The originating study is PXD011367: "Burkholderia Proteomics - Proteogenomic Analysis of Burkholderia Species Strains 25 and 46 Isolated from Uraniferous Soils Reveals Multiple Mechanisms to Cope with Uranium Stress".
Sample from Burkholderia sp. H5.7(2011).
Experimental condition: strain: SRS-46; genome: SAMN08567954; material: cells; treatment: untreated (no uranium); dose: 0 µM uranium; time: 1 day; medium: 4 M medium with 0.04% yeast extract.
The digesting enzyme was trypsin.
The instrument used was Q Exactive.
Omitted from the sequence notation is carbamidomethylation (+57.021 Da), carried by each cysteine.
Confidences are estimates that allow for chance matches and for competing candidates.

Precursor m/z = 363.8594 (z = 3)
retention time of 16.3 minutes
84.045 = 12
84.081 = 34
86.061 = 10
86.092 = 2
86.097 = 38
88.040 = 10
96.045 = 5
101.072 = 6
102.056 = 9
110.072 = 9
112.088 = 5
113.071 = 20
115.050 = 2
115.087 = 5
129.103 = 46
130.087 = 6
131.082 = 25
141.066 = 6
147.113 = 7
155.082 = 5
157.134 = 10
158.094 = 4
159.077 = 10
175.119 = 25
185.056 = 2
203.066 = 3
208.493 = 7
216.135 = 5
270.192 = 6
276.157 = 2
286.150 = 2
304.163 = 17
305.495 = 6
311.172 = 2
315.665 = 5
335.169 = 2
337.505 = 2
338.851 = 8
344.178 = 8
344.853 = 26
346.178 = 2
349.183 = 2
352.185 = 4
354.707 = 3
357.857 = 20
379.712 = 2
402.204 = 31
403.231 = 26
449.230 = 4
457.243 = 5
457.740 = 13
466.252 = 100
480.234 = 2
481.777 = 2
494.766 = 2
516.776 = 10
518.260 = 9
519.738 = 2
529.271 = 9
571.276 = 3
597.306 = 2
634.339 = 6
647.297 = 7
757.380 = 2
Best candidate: GTKREDVER - very strong
Formula: C43H76N16O17
Calculated mass: 1088.5574 Da
Error: -1.0 ppm
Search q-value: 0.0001
Order not shown by the fragments: none
What each peak is:
Imm-E-18: 84.045
Imm-K-17: 84.081
Imm-D: 88.040
Imm-E: 102.056
Imm-R-17: 112.088
a2: 131.082
b2-18: 141.066
y1-17: 158.094
b2: 159.077
y1: 175.119
y2-18: 286.150
y2: 304.163
y7^3: 311.172
b6-18^2: 335.169
b6^2: 344.178
y8^3: 344.853
p-18^3: 357.857
y6^2: 402.204
y3: 403.231
b8-18^2: 449.230
y7-18^2: 457.243
y7-17^2: 457.740
y7^2: 466.252
y8^2: 516.776
y4: 518.260
internal KRED: 529.271
y5: 647.297